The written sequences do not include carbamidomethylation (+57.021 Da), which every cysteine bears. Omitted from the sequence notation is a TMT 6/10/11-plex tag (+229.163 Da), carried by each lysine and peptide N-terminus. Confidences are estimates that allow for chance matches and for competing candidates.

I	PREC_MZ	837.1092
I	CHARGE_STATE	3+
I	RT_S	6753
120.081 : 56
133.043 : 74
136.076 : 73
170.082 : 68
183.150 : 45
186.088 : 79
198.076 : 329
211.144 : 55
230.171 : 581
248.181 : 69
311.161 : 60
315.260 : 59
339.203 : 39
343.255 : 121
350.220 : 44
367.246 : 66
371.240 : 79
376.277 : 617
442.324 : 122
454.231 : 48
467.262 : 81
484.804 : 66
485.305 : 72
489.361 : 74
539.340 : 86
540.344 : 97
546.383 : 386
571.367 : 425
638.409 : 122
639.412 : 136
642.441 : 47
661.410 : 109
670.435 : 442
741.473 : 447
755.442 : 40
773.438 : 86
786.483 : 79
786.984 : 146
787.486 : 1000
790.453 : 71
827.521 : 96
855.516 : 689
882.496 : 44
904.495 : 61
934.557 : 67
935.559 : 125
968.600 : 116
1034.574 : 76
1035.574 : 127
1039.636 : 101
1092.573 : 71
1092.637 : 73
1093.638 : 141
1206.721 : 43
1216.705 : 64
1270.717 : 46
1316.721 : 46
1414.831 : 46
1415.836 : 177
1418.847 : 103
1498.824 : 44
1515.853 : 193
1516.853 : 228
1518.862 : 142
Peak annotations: 376.28 y1, 489.36 y2, 546.38 y3, 661.41 y4, 790.45 y5, 904.50 y6, 1092.57 y8, 343.26 b1, 442.32 b2, 571.37 b3, 670.44 b4, 741.47 b5, 855.52 b6, 968.60 b7, 1039.64 b8, 315.26 a1, 642.44 a4, 827.52 a6, 186.09 internal AN, 133.04 imm. C(cam), 230.17 whole tag
Sequences that fit:
- LVEVANLACSMSTNEDGIK, probability 99%
Modified residues: only the fixed ones | Formula: C100[13C]8H183N25[15N]2O36S2 | Calculated monoisotopic mass: 2508.2970 Da | Bond coverage: 15 of 18 | Taxon: Mus musculus | Measured neutral mass: 2508.306 Da | Residues the ladder does not order: C9-M11, S12-T13

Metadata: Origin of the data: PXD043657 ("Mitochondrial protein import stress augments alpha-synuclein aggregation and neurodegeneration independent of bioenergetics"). The sample was obtained from Mus musculus. Recorded for this sample: material: spinal cord, Triton X-100 insoluble fraction; extract: 0.5% Triton X-100 insoluble fraction. The digesting enzyme was trypsin. Instrument | Orbitrap Fusion Lumos.